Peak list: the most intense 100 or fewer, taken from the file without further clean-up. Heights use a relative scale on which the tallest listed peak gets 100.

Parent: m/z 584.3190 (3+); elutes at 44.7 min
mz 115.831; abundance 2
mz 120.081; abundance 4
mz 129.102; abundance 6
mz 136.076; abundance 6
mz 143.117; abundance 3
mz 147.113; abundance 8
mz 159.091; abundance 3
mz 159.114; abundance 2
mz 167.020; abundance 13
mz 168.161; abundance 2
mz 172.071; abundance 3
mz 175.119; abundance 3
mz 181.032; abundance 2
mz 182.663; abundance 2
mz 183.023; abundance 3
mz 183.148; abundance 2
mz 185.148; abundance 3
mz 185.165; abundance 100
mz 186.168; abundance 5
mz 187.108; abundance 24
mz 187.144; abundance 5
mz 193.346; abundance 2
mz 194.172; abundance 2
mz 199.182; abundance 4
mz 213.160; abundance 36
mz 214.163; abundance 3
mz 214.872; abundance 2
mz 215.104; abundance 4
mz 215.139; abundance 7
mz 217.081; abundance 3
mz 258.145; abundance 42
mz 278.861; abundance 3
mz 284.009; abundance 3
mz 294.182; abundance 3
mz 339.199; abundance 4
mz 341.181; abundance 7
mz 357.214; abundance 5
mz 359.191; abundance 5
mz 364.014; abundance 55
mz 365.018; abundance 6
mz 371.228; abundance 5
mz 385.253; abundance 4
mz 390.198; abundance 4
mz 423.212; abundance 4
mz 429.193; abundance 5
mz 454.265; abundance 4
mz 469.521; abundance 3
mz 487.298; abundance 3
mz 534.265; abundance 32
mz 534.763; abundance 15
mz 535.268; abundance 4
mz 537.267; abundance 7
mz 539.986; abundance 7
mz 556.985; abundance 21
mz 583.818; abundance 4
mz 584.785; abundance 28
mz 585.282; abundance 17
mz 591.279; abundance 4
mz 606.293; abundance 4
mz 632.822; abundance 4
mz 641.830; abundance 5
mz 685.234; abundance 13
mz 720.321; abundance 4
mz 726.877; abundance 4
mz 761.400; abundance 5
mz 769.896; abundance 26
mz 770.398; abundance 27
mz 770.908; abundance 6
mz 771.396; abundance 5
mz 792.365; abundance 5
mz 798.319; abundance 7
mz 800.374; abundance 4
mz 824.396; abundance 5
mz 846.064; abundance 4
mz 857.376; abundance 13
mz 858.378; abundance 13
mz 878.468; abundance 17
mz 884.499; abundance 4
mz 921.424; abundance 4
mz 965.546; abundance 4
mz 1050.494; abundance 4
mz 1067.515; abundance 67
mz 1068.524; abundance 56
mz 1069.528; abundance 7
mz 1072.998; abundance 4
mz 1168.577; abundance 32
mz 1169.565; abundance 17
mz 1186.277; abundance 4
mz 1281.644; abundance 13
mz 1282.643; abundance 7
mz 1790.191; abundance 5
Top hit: IVSGIITPIHEQ[Deamidated]WEK (confident, 99%)
Mods: deamidation on Q12; Molecular formula: C81H127N19O24; Calculated monoisotopic mass: 1749.9301 Da; Mass error: +2.9 ppm; Bond coverage: 9 of 14; Protein: Proteasome inhibitor PI31 subunit (PSMF1, Q92530); Stretches of unproven order: I1-V2, S3-G4, P8-I9, Q12-E14
Fragment annotation:
129.102: y1-H2O
147.113: y1
159.091: imm W
159.114: int. VS-CO
185.165: a2
186.168: a2 13C
187.108: int. VS
187.144: int. IT-CO
213.160: b2
214.163: b2 13C
215.139: int. IT
258.145: y2-H2O
339.199: b4-H2O
357.214: b4
371.228: int. SGII
429.193: y6++
534.265: y8++
534.763: y8++ 13C
535.268: y8++ 13C2
591.279: y4
632.822: y10-NH3++
720.321: y5
769.896: y13++
770.398: y13++ 13C
792.365: int. PIHEQ[Deamidated]W
857.376: y6
858.378: y6 13C
1050.494: y8-NH3
1067.515: y8
1068.524: y8 13C
1069.528: y8 13C2
1168.577: y9
1281.644: y10
1282.643: y10 13C

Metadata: Taxonomy: Homo sapiens. Proteins were proteolysed with trypsin. The data were collected using HCD fragmentation.